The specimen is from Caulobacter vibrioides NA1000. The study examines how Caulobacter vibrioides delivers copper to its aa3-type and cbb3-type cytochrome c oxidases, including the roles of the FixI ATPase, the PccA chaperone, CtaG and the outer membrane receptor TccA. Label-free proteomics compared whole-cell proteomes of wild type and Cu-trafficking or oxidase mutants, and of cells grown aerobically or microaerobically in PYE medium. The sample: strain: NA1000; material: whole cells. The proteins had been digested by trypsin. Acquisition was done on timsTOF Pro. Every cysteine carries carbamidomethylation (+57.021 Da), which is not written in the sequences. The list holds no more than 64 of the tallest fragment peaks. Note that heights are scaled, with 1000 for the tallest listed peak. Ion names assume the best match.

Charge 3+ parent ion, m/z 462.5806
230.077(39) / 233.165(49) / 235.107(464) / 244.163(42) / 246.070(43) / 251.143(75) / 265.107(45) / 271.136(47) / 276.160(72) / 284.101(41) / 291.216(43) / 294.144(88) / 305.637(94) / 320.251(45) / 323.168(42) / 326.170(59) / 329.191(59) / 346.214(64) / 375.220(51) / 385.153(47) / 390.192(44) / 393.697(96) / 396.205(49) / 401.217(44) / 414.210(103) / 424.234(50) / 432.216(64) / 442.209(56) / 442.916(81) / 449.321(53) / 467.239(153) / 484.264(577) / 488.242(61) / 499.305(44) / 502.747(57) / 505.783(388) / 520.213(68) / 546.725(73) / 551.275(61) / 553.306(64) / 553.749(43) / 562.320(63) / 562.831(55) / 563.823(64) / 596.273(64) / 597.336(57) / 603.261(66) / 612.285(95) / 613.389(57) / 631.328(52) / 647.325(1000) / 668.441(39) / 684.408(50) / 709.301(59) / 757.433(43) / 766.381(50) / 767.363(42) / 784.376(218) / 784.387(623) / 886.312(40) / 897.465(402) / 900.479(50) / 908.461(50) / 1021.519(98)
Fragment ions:
y4+: 484.26
y5+: 647.33
y6+: 784.39
y7+: 897.47
y8++: 505.78
y9++: 562.32
y9+++: 375.22
y3-H2O+: 329.19
y4-NH3+: 467.24
y6-H2O+: 766.38
y6-NH3+: 767.36
y9-H2O++: 553.31
b8-H2O+: 1021.52
a2+: 235.11
internal LHYH: 551.28
Matches:
- DFIILHYHATR | 99%
Calculated monoisotopic mass: 1384.7252 Da; Cleavages seen: 6 of 10; Species: Caulobacter vibrioides; Measured neutral mass: 1384.720 Da; Order not fixed by the main ion series: D1-F2, H8-R11